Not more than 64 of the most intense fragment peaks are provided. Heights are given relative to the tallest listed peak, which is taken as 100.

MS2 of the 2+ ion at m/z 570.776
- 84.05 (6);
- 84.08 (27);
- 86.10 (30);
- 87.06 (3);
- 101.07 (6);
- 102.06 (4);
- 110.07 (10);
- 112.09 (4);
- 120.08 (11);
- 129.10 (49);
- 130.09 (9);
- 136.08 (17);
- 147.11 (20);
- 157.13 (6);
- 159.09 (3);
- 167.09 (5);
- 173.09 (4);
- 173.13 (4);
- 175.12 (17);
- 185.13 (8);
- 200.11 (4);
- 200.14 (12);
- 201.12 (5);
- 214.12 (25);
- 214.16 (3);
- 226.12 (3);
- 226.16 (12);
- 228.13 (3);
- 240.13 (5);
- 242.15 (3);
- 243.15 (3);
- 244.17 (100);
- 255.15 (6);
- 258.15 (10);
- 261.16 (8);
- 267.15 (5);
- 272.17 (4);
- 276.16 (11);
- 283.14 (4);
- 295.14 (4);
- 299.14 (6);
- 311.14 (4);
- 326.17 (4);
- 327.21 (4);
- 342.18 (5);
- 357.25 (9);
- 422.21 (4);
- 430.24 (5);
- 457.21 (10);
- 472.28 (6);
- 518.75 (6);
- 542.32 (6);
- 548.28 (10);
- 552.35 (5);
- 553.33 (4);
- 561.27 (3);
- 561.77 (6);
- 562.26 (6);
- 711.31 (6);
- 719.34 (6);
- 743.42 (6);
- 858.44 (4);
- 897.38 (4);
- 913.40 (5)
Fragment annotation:
m/z 84.08: imm K-NH3
m/z 86.10: imm L/I
m/z 87.06: a1
m/z 110.07: imm H
m/z 129.10: y1-H2O
m/z 130.09: y1-NH3
m/z 147.11: y1
m/z 159.09: imm W
m/z 200.14: a2
m/z 226.16: y2-H2O
m/z 228.13: b2
m/z 244.17: y2
m/z 422.21: b3
m/z 430.24: y3
m/z 457.21: y7++
m/z 561.77: precursor-H2O++
m/z 562.26: precursor-NH3++
m/z 711.31: b6
m/z 897.38: b7
Proposed sequence: NIH[+57.0215]SSDWPK
Probability: 90%
Mods: carbamidomethylation on H3
Elemental formula: C50H73N15O16
Protein's organism: Homo sapiens
Precursor neutral mass: 1139.537 Da

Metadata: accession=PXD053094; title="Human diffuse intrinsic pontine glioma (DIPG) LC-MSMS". The sample was obtained from Homo sapiens. Sample conditions: material: anti-Flag immunoprecipitate from whole-cell lysate; extract: Flag affinity pull-down, SDS-PAGE gel bands. Protein cleavage by trypsin. Instrument = Q Exactive HF; fragmentation = HCD.